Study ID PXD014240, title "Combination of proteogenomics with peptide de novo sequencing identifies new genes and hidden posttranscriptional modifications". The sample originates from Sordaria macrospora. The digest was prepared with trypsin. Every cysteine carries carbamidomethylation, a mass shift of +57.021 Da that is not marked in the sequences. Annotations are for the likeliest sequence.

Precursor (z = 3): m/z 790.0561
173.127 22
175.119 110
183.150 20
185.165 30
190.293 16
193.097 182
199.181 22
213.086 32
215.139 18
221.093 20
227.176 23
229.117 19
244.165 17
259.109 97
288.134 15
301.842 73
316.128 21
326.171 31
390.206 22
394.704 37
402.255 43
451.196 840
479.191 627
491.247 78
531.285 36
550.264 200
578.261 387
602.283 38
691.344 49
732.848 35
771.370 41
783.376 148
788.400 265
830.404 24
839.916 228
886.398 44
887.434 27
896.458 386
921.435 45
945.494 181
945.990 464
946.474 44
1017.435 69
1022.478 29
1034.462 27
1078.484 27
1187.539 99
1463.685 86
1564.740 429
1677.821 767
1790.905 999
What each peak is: 175.119 y1, 193.097 int(GY-CO), 199.181 int(IL-CO), 215.139 int(LT), 221.093 int(GY), 227.176 int(IL), 259.109 b2, 288.134 a3, 316.128 b3, 394.704 y6^2, 402.255 y3, 451.196 a4, 479.191 b4, 550.264 a5, 578.261 b5, 691.344 b6, 771.370 y6-NH3, 788.400 y6, 830.404 y15-H2O^2, 886.398 y7-NH3, 887.434 y16-NH3^2, 945.494 y17^2, 1017.435 y8-NH3, 1034.462 y8, 1187.539 y10-NH3, 1463.685 y13, 1564.740 y14, 1677.821 y15, 1790.905 y16
Ranking:
1. (pyro)-QFGYVILTTSAGIMDQEEARR: 0.99
Formula: C103H162N28O34S
Calculated mass: 2367.1529 Da
Backbone bonds with an ion: 11 of 20
Protein: 40S ribosomal protein S22 (SMACR_02193, A0A8S8ZTY7)
Protein's organism: Sordaria macrospora
Observed mass: 2367.146 Da
Order taken from the database: Q1-F2, T9-I13, M14-D15, Q16-E18, A19-R20